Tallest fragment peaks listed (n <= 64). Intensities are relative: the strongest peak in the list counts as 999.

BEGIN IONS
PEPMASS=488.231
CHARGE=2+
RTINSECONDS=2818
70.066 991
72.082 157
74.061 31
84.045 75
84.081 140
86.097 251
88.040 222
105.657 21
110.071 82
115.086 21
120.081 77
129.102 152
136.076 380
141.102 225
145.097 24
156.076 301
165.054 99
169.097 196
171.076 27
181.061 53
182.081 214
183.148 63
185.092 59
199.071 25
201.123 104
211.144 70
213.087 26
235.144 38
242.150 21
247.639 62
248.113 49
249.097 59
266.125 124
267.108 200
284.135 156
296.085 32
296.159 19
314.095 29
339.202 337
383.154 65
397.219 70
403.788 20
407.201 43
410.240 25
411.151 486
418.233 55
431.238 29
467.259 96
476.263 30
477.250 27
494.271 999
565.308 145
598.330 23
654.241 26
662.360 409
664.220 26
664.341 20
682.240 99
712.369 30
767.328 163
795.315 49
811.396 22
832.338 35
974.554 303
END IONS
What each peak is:
ion	m/z
y1	156.076
y2	284.135
y3	397.219
y4	494.271
y4++	247.639
y5	565.308
y6	662.360
b2	199.071
b3	314.095
b4	411.151
y2-H2O	266.125
y2-NH3	267.108
y4-H2O	476.263
y4-NH3	477.250
b2-H2O	181.061
b3-H2O	296.085
a1	84.045
a2	171.076
a4	383.154
int(PA-CO)	141.102
int(PA)	169.097
int(PL-CO)	183.148
int(DP-CO)	185.092
int(PL)	211.144
int(DP)	213.087
int(LQ)	242.150
int(PLQ)	339.202
int(APLQ)	410.240
P immonium	70.066
L/I immonium	86.097
D immonium	88.040
H immonium	110.071
Interpretation: (pyro)-QSDPAPLQH
Est. probability: 0.99
PTMs: cyclisation to pyroglutamate on the N-terminus
Molecular formula: C42H62N12O15
Calculated mass: 974.4458 Da
Explained intensity: 69%
Cleavages seen: 7 of 8
Source protein: Transketolase (TKT, P29401)
Species: Homo sapiens
Neutral mass: 974.447 Da
Order not shown by the fragments: Q1-S2

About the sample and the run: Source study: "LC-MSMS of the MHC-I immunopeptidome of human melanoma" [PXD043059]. The sample material stems from Homo sapiens. Sample conditions: extract: MHC class I immunoprecipitated peptides. The samples were not digested with a protease. Acquired on orbitrap.